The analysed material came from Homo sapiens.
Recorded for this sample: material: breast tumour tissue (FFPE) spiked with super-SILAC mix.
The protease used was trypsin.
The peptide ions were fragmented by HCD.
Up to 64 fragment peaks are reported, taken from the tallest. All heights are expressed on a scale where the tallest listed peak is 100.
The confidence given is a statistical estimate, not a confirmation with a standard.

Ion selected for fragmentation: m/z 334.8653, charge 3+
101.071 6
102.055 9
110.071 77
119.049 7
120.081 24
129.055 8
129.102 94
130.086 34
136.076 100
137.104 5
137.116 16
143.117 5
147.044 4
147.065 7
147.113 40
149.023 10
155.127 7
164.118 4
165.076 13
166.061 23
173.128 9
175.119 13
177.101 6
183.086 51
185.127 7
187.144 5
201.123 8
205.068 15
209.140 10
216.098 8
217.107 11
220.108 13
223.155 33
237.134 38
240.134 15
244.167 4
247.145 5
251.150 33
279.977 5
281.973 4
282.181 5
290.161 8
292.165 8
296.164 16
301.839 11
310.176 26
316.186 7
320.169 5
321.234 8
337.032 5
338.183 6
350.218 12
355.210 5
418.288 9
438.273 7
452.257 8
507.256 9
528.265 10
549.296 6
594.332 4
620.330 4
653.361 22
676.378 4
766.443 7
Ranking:
1) VHLSQKYK, very strong, 99%
Modified residues: none; Elemental formula: C46H75N13O12; Monoisotopic mass: 1001.5658 Da; Mass error: +8.2 ppm; Share of listed intensity explained: 52%; Protein: Matrin-3 (MATR3, P43243); Species: Homo sapiens; Observed mass: 1001.574 Da
Matched peaks: imm Q at 101.071, imm H at 110.071, y1-H2O at 129.102, y1-NH3 at 130.086, imm Y at 136.076, y1 at 147.113, a2 at 209.140, b2 at 237.134, y2-H2O at 292.165, y7+++ at 301.839, y2 at 310.176, internal HLS-H2O at 320.169, internal HLS at 338.183, b3 at 350.218, y3 at 438.273, y7++ at 452.257, internal SQKY at 507.256, y5 at 653.361, b6-NH3 at 676.378, y6 at 766.443